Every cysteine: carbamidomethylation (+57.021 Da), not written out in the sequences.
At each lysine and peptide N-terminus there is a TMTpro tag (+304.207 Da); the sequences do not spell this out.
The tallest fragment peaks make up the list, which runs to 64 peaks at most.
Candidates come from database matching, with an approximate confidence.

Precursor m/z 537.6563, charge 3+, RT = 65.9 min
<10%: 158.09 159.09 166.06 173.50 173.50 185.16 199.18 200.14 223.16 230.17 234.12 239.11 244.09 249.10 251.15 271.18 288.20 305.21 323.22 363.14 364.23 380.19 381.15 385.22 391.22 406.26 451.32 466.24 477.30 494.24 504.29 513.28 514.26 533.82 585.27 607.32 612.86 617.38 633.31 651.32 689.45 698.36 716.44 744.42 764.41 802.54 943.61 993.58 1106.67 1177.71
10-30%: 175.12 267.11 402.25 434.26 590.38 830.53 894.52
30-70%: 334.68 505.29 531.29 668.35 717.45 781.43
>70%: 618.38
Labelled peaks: y(1) at 175.12, y(2) at 288.20, y(3) at 402.25, y(4) at 531.29, y(5) at 668.35, y(5) 2+ at 334.68, y(6) at 781.43, y(6) 2+ at 391.22, y(7) at 894.52, y(8) at 993.58, y(9) at 1106.67, y(10) at 1177.71, b(1) at 434.26, b(2) at 505.29, b(3) at 618.38, b(4) at 717.45, b(5) at 830.53, b(6) at 943.61, y(1)-NH3 at 158.09, y(2)-NH3 at 271.18, y(3)-NH3 at 385.22, y(4)-H2O at 513.28, y(4)-NH3 at 514.26, y(5)-NH3 at 651.32, y(6)-NH3 at 764.41, a(1) at 406.26, a(2) at 477.30, a(3) at 590.38, a(4) at 689.45, a(5) at 802.54, int. IH-CO at 223.16, int. HE-CO at 239.11, int. EN at 244.09, int. HE-H2O at 249.10, int. IH at 251.15, int. HE at 267.11, int. HEN-H2O at 363.14, int. IIH at 364.23, int. IHE at 380.19, int. HEN at 381.15, int. IHEN at 494.24, tag ion at 305.21
Putative peptide: EALVIIHENIR [99%]
Formula: C66[13C]7H124N18[15N]2O20
Calculated mass: 1609.9476 Da
Precursor error: -0.3 ppm
Matched intensity: 91%
Order taken from the database: none

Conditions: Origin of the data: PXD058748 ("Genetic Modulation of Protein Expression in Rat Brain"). Sample: Rattus norvegicus. Sample conditions: material: whole brain. Proteins were digested with trypsin. Run on Orbitrap Fusion, fragmented with HCD.